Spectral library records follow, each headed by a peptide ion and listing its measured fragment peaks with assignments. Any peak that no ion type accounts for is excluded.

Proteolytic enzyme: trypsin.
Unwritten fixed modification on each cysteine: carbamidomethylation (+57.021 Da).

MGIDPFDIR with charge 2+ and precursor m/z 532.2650
86.097,100.00% "imm(L/I)"
104.053,49.80% "imm(M)"
120.081,23.17% "imm(F)"
143.118,11.33% "int. GI-CO"
161.074,5.19% "a2"
171.113,7.66% "int. GI"
175.119,16.00% "y1"
189.069,32.45% "b2"
201.123,6.92% "int. ID-CO"
229.117,5.79% "int. ID"
286.140,8.06% "int. GID"
288.203,57.32% "y2"
302.152,9.94% "b3"
324.179,15.15% "y5^2+"
360.154,5.77% "int. DPF"
417.180,9.92% "b4"
550.297,3.65% "y4"
647.351,84.28% "y5"
762.379,22.17% "y6"
932.486,17.37% "y8"
Certainty: 0.99